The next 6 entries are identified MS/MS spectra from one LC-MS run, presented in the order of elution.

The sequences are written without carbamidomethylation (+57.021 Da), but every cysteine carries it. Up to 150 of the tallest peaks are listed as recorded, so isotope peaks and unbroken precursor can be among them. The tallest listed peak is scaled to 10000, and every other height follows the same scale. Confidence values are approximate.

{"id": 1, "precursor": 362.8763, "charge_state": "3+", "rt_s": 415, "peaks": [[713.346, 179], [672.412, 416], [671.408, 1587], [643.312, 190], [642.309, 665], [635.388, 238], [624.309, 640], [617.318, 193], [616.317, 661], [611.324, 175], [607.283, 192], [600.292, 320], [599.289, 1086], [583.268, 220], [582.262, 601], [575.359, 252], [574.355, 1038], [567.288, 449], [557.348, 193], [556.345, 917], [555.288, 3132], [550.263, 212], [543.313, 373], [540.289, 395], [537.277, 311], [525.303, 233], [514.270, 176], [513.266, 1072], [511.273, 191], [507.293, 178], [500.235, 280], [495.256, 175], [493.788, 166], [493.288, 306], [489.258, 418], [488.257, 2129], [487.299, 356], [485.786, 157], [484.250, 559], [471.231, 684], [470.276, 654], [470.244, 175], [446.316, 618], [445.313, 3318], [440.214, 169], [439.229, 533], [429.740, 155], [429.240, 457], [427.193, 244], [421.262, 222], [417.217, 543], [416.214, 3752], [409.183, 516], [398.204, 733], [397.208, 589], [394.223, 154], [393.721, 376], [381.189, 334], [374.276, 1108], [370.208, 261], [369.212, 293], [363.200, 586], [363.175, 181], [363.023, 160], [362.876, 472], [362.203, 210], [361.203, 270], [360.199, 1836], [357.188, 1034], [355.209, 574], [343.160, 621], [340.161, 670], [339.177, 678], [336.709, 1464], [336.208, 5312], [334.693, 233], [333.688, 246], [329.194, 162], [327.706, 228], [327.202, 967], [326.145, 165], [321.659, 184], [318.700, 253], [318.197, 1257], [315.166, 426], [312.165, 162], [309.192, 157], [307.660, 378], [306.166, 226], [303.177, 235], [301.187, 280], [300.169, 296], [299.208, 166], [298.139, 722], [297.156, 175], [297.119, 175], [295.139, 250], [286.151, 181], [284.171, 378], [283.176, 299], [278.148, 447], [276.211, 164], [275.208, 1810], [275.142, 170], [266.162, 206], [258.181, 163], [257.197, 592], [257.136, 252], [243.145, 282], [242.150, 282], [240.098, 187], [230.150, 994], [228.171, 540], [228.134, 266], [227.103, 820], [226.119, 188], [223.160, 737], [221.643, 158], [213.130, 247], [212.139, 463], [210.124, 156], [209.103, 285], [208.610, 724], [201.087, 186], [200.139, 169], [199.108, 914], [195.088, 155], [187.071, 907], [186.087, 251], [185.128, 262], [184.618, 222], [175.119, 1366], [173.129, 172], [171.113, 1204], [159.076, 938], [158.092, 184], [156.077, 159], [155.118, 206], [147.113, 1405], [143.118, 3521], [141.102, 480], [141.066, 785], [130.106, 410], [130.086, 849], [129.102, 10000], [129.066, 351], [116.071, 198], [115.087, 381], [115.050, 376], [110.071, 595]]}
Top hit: TKADPEAVKK
Reliability: almost certain, 99%
Also possible: nothing close
Molecular formula: C47H83N13O16
Calculated mass: 1085.6081 Da
Mass error: -0.9 ppm
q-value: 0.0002
Observed mass: 1085.607 Da
Annotation:
ion	m/z
y(1) +K	147.113
y(2) +K	275.208
y(3) +V	374.276
y(4) +A	445.313
y(4)^2	223.160
y(5) +E	574.355
y(6) +P	671.408
y(6)^2	336.208
y(7)^2 +D	393.721
y(8)^2 +A	429.240
y(9)^2 +K	493.288
y(9)^3	329.194
b(2) +TK	230.150
b(3) +A	301.187
b(4) +D	416.214
b(4)^2	208.610
b(5) +P	513.266
b(5)^2	257.136
b(6) +E	642.309
b(6)^2	321.659
b(7) +A	713.346
y(1)-H2O	129.102
y(1)-NH3	130.086
y(2)-H2O	257.197
y(2)-NH3	258.181
y(5)-H2O	556.345
y(6)-H2O^2	327.202
b(2)-H2O	212.139
b(3)-H2O	283.176
b(4)-H2O	398.204
b(5)-H2O	495.256
prec^3	362.876
internal-PEA	298.139
internal-AVK	299.208
internal-KAD	315.166
internal-PEAV	397.208
internal-PEAVK	525.303
y(1)-H2O iso1	130.106
y(2) iso1	276.211
y(6)-H2O^2 iso1	327.706
y(6)^2 iso1	336.709
y(7)^2 iso1	394.223
b(4) iso1	417.217
y(8)^2 iso1	429.740
y(4) iso1	446.316
y(9)^2 iso1	493.788
b(5) iso1	514.270
y(5)-H2O iso1	557.348
y(5) iso1	575.359
b(6) iso1	643.312
y(6) iso1	672.412

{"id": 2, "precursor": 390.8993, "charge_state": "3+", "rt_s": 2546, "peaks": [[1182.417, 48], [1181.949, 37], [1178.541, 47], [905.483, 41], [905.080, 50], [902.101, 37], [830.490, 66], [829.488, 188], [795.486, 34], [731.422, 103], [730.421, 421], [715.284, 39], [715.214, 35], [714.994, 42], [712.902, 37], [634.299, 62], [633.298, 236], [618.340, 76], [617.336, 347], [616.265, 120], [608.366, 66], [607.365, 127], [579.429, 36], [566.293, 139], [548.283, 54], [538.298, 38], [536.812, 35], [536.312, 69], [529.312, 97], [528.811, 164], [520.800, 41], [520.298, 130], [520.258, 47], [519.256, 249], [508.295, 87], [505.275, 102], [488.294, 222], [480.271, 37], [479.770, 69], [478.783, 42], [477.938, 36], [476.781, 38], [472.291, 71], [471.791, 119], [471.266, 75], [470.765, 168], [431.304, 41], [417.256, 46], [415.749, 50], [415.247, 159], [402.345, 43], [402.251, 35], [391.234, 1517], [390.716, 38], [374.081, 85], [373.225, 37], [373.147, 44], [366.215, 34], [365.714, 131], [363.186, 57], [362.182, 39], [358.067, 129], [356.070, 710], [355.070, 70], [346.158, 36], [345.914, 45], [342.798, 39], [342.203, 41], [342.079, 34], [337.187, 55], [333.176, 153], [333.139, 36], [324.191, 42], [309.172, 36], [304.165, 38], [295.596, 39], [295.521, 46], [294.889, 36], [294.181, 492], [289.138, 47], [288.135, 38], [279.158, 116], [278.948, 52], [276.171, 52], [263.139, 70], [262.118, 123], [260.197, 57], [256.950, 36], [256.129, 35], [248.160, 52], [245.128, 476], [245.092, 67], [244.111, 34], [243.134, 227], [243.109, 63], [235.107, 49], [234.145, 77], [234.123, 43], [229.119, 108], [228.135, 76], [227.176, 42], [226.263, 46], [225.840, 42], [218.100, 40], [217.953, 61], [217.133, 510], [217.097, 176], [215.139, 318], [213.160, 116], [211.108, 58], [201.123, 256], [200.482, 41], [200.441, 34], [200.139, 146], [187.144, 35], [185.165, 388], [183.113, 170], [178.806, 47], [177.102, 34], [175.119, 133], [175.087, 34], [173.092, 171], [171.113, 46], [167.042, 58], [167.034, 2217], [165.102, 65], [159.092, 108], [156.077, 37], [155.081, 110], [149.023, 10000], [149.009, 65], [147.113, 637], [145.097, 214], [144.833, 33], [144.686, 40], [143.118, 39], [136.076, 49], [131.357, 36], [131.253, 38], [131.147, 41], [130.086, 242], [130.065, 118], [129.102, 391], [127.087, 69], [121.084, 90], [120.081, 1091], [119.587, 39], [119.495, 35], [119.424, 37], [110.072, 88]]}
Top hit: VLEVLEANKR
Reliability: highly likely, 90%
Also possible: nothing close
Molecular formula: C51H91N15O16
Calculated mass: 1169.6768 Da
Mass error: -0.6 ppm
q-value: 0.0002
Observed mass: 1169.676 Da
Annotation:
ion	m/z
y(1) +R	175.119
y(3) +NK	417.256
y(4) +A	488.294
y(5) +E	617.336
y(5)^2	309.172
y(6) +L	730.421
y(6)^2	365.714
y(7) +V	829.488
y(7)^2	415.247
y(8)^2 +E	479.770
y(9)^2 +L	536.312
b(2) +VL	213.160
b(3) +E	342.203
y(8)-H2O^2	470.765
b(3)-H2O	324.191
a(2)	185.165
y(6)^2 iso1	366.215
y(7)^2 iso1	415.749
y(8)-H2O^2 iso1	471.266
y(8)^2 iso1	480.271
y(9)^2 iso1	536.812
y(5) iso1	618.340
y(6) iso1	731.422
y(7) iso1	830.490

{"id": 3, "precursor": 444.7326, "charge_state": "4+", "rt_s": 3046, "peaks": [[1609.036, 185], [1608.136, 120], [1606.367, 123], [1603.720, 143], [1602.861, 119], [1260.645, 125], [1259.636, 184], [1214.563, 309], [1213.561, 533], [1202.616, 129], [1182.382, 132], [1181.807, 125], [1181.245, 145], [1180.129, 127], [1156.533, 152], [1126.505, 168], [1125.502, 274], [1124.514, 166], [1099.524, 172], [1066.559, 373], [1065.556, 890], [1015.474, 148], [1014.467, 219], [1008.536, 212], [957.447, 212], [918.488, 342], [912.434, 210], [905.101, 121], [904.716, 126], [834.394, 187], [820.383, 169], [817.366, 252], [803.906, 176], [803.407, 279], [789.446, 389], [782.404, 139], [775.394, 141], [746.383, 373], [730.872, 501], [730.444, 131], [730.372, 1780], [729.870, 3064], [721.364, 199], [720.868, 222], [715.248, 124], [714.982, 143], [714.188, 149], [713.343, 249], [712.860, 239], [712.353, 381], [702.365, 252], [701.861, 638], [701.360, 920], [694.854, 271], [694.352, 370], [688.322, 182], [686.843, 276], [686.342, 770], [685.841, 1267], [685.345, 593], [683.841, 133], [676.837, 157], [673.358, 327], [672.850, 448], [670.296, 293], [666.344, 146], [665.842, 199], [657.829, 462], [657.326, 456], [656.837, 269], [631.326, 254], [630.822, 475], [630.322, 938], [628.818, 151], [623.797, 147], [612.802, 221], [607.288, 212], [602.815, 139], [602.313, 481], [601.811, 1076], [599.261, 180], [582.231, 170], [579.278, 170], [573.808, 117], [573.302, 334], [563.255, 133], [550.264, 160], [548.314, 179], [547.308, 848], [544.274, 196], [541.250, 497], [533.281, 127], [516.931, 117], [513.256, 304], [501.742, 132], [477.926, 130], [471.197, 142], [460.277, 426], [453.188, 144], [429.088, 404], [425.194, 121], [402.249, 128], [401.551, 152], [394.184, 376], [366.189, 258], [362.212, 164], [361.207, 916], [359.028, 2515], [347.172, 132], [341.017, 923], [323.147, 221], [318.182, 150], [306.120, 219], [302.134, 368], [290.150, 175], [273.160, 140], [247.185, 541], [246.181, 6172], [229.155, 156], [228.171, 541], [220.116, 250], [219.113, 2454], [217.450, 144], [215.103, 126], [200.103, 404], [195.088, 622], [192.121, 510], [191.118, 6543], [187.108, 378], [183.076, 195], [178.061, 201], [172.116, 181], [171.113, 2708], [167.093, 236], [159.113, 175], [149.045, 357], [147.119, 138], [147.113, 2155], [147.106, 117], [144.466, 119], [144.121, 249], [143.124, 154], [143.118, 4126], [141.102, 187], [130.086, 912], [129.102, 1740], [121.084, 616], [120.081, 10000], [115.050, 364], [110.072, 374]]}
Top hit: VAFAQGHFEK(+114.04)SVDVK
Reliability: almost certain, 99%
Also possible: nothing close
Molecular formula: C80H122N22O24
Calculated mass: 1774.9002 Da
Mass error: +0.6 ppm
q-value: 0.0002
Observed mass: 1774.901 Da
Annotation:
ion	m/z
y(1) +K	147.113
y(2) +V	246.181
y(3) +D	361.207
y(4) +V	460.277
y(5) +S	547.308
y(6) +K(+114.04)	789.446
y(7) +E	918.488
y(8) +F	1065.556
y(8)^2	533.281
y(9) +H	1202.616
y(9)^2	601.811
y(10) +G	1259.636
y(10)^2	630.322
y(11)^2 +Q	694.352
y(12)^2 +A	729.870
y(13)^2 +F	803.407
b(2) +VA	171.113
b(3) +F	318.182
y(1)-H2O	129.102
y(1)-NH3	130.086
y(2)-H2O	228.171
y(2)-NH3	229.155
y(11)-H2O^2	685.345
y(11)-NH3^2	685.841
y(12)-H2O^2	720.868
a(2)	143.118
internal-SV-CO	159.113
internal-GH-CO	167.093
internal-SV	187.108
internal-AF-CO	191.118
internal-GH	195.088
internal-AQ	200.103
internal-VD	215.103
internal-AF	219.113
internal-AFA	290.150
internal-SVD	302.134
internal-QGH	323.147
internal-FAQ	347.172
internal-AQGH	394.184
internal-GHFE	471.197
internal-K(+114.04)SVD	544.274
H immonium	110.072
F immonium	120.081
F immonium iso1	121.084
a(2) iso1	144.121
b(2) iso1	172.116
internal-AF-CO iso1	192.121
internal-AF iso1	220.116
y(2) iso1	247.185
y(3) iso1	362.212
y(5) iso1	548.314
y(9)^2 iso1	602.313
y(9)^2 iso2	602.815
y(10)^2 iso1	630.822
y(10)^2 iso2	631.326
y(11)-NH3^2 iso1	686.342
y(11)-NH3^2 iso2	686.843
y(11)^2 iso1	694.854
y(12)-H2O^2 iso1	721.364
y(12)^2 iso1	730.372
y(12)^2 iso2	730.872
y(13)^2 iso1	803.906
y(8) iso1	1066.559
y(10) iso1	1260.645

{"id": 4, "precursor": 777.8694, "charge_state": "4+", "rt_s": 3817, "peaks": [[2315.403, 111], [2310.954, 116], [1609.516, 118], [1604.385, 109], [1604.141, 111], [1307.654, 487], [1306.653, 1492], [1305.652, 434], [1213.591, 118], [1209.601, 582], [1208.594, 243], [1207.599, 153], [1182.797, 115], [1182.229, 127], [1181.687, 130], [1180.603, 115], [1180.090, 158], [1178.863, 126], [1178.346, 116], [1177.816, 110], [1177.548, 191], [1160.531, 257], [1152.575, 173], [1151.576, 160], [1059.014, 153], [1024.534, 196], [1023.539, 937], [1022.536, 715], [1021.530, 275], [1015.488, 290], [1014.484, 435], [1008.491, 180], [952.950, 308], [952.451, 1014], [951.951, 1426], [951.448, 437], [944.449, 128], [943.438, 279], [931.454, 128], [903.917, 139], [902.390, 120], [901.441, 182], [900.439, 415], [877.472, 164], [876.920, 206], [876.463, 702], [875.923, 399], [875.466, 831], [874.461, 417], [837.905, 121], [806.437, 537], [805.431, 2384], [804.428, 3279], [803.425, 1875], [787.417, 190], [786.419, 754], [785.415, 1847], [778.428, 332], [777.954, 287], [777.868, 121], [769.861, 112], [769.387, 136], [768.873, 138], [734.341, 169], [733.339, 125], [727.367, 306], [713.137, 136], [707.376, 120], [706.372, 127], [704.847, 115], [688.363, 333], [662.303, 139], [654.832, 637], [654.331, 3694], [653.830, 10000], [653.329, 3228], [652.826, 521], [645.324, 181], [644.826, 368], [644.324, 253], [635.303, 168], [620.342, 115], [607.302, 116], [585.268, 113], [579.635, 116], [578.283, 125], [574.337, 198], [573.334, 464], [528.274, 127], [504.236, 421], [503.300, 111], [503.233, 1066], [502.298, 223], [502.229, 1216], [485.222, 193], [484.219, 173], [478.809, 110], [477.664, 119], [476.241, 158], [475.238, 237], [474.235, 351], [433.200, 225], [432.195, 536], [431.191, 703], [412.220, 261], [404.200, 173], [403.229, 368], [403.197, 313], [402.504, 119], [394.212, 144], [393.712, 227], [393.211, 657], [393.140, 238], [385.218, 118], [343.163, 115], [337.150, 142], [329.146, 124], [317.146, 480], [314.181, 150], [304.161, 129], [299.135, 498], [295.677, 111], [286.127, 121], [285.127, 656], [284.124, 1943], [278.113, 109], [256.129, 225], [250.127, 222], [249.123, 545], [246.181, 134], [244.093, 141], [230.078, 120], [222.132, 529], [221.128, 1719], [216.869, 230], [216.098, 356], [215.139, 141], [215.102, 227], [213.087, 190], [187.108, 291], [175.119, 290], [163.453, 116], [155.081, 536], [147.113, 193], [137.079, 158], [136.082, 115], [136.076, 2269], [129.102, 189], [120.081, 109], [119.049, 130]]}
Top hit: DVAK(+114.04)AAQDAHTSVTTGTYYNDPDAVVER
Reliability: highly likely, 90%
Also possible: nothing close
Molecular formula: C131H202N38O50
Calculated mass: 3107.4432 Da
Mass error: +1.7 ppm
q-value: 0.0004
Observed mass: 3107.448 Da
Annotation:
ion	m/z
y(1) +R	175.119
y(2) +E	304.161
y(3) +V	403.229
y(4) +V	502.298
y(5) +A	573.334
y(6) +D	688.363
y(7) +P	785.415
y(7)^2	393.211
y(8) +D	900.439
y(9) +N	1014.484
y(10) +Y	1177.548
b(2) +DV	215.102
b(4) +AK(+114.04)	528.274
b(13)^2	704.847
y(3)-H2O	385.218
y(10)-NH3	1160.531
b(4)-NH3^2	256.129
b(6)-NH3	653.329
b(17)-H2O^2	875.923
a(2)	187.108
prec^4	777.868
internal-PDA	284.124
internal-YND	393.140
Y immonium	136.076
Y immonium iso1	137.079
internal-PDA iso1	285.127
internal-PDA iso2	286.127
y(7)^2 iso1	393.712
y(7)^2 iso2	394.212
y(4) iso1	503.300
y(5) iso1	574.337
y(7) iso1	786.419
y(7) iso2	787.417
y(8) iso1	901.441
y(9) iso1	1015.488
Apparently also in the isolation window: TFPGEFAPSSTGQVK/2 at m/z 776.89, with y(1) 147.113, y(2) 246.181, b(2) 249.123, b(4) 403.197, y(7) 706.372, y(8) 803.425, y(9) 874.461, y(10) 1021.530, y(12) 1207.599

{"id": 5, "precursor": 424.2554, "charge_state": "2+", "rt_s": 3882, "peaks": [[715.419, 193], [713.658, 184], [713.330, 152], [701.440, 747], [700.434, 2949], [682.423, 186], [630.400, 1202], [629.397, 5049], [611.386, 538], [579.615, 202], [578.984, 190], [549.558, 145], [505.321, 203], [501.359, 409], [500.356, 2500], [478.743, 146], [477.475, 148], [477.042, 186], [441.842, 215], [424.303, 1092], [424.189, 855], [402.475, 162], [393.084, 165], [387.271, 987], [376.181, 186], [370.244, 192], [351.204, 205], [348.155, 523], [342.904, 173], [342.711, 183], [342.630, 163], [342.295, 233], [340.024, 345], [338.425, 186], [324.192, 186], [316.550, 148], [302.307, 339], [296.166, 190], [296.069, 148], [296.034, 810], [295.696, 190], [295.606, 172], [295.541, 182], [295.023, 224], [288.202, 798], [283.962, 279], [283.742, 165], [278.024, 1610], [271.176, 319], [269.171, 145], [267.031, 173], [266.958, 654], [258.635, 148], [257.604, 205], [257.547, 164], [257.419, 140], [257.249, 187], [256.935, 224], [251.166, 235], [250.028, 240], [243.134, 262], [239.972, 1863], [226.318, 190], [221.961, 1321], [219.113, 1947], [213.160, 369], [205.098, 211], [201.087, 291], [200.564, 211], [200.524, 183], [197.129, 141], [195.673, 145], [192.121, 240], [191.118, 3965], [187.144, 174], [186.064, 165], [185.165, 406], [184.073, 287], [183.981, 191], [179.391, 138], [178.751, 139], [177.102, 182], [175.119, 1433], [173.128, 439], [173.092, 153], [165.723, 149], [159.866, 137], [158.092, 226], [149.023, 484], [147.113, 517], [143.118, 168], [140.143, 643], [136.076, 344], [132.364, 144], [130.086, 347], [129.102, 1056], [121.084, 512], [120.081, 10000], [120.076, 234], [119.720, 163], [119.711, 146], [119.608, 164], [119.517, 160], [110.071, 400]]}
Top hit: FAELVIR
Reliability: almost certain, 99%
Also possible: nothing close
Molecular formula: C40H66N10O10
Calculated mass: 846.4963 Da
Mass error: -0.1 ppm
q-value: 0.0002
Observed mass: 846.496 Da
Annotation:
ion	m/z
y(1) +R	175.119
y(2) +I	288.202
y(3) +V	387.271
y(4) +L	500.356
y(5) +E	629.397
y(6) +A	700.434
b(2) +FA	219.113
b(3) +E	348.155
y(1)-NH3	158.092
y(2)-NH3	271.176
y(3)-NH3	370.244
y(5)-H2O	611.386
y(6)-H2O	682.423
a(2)	191.118
internal-AE-CO	173.092
internal-LV-CO	185.165
internal-AE	201.087
internal-LV	213.160
internal-EL	243.134
F immonium	120.081
F immonium iso1	121.084
a(2) iso1	192.121
y(4) iso1	501.359
y(5) iso1	630.400
y(6) iso1	701.440

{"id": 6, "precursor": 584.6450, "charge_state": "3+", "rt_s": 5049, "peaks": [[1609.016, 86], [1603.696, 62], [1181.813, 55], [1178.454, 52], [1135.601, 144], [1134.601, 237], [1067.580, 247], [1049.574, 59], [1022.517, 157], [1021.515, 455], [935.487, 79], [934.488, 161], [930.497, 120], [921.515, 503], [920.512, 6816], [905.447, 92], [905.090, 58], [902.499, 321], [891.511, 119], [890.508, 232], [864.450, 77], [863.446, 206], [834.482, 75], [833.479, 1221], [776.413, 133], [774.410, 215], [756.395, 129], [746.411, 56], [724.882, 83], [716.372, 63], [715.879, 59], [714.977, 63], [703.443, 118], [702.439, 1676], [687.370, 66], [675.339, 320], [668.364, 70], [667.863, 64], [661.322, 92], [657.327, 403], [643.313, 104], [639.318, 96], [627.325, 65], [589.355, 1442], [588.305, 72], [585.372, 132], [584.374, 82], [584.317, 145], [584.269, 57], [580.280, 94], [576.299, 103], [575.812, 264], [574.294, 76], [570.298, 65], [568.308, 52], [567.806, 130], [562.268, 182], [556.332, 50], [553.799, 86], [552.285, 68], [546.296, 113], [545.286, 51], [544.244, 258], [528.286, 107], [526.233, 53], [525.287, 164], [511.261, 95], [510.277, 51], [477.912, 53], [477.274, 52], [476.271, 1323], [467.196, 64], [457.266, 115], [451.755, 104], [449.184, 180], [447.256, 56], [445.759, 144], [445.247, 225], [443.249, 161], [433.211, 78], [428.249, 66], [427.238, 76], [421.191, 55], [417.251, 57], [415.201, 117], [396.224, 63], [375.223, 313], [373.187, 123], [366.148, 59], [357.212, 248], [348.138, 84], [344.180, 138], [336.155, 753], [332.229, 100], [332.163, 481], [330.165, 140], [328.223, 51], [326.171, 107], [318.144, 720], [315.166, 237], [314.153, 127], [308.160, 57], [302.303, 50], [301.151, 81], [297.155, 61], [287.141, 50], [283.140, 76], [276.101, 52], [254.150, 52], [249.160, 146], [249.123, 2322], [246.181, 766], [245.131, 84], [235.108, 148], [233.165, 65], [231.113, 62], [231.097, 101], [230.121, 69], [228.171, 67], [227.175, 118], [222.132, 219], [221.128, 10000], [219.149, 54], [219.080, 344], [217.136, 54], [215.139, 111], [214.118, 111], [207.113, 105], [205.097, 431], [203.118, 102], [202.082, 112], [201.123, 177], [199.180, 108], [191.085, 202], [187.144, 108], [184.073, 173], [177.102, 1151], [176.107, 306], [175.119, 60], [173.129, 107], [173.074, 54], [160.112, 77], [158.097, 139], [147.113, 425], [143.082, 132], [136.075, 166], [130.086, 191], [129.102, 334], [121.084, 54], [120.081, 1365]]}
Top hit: GFVNSLLSASSLEDGKK
Reliability: highly likely, 90%
Also possible: nothing close
Molecular formula: C76H126N20O27
Calculated mass: 1750.9101 Da
Mass error: +1.7 ppm
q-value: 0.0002
Observed mass: 1750.913 Da
Annotation:
ion	m/z
y(1) +K	147.113
y(3) +GK	332.229
y(4) +D	447.256
y(5) +E	576.299
y(7) +SL	776.413
y(8) +S	863.446
y(9) +A	934.488
y(10) +S	1021.515
y(10)^2	511.261
y(11) +L	1134.601
y(11)^2	567.806
y(13)^2 +SL	667.863
y(14)^2 +N	724.882
y(15)^2 +V	774.410
b(2) +GF	205.097
y(1)-H2O	129.102
y(1)-NH3	130.086
y(14)-H2O^2	715.879
y(14)-NH3^2	716.372
a(2)	177.102
F immonium	120.081
F immonium iso1	121.084
y(11)^2 iso1	568.308
y(13)^2 iso1	668.364
y(8) iso1	864.450
y(9) iso1	935.487
y(11) iso1	1135.601
Apparently also in the isolation window: TFSMLITEVK/2 at m/z 584.82, with y(2) 246.181, b(2) 249.123, b(3) 336.155, y(3) 375.223, b(4) 467.196, y(4) 476.271, b(5) 580.280, y(5) 589.355, y(6) 702.439, y(7) 833.479, y(8) 920.512, b(9) 1022.517, y(9) 1067.580

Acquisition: Sample species: Phaffia rhodozyma. Sample details: strain: CBS 6938; genotype: wild type; material: cells; time: 12 h culture; extract: K-ε-GG ubiquitin remnant peptide enrichment. Protease used: trypsin. Instrument = Q Exactive HF-X; fragmentation = HCD.